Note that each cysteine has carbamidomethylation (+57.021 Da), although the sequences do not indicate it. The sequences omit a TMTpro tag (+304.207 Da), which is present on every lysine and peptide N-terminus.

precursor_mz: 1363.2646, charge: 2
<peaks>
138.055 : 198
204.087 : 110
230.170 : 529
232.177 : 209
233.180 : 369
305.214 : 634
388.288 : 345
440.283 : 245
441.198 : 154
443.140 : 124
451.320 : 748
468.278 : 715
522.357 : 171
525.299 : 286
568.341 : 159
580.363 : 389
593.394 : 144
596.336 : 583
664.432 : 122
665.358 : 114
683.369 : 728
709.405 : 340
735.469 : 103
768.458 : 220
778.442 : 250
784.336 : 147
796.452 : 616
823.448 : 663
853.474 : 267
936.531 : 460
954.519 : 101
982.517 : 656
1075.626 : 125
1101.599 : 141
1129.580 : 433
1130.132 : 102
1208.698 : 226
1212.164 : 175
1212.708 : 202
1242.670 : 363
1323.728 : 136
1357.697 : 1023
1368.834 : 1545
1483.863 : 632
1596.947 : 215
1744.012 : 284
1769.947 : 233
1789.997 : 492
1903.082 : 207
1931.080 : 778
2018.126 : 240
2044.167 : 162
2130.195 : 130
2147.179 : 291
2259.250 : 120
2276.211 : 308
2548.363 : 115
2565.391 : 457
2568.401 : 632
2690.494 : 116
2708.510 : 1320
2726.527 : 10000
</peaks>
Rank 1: YGASIGEFIDKLNEEK - 99%
Modified residues: only the fixed ones
Molecular formula: C105[13C]21H200N22[15N]6O37
Monoisotopic mass: 2724.5156 Da
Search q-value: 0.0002
Protein: ATP synthase peripheral stalk subunit b, mitochondrial (Atp5pb, P19511)
Residues: 116-131
Species: Rattus norvegicus
Neutral mass: 2724.515 Da
Annotated peaks: 305.214: cleaved tag, 440.283: a1, 451.320: y1, 468.278: b1, 525.299: b2, 568.341: a3, 580.363: y2, 596.336: b3, 665.358: b4-H2O, 683.369: b4, 709.405: y3, 768.458: a5, 778.442: b5-H2O, 796.452: b5, 823.448: y4, 853.474: b6, 936.531: y5, 954.519: a7, 982.517: b7, 1129.580: b8, 1242.670: b9, 1357.697: b10, 1368.834: y6, 1483.863: y7, 1596.947: y8, 1744.012: y9, 1789.997: b11, 1903.082: b12, 2130.195: y13

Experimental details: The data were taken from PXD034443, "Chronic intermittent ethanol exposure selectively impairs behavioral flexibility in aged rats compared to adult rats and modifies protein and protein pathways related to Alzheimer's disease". Organism(s): Rattus norvegicus. Sample details: material: hippocampus; time: aged (70 weeks old at start); tmt mix: ethanol gavage and water gavage rats; fraction: 8. Digestion protease: trypsin. Instrument = Q Exactive HF.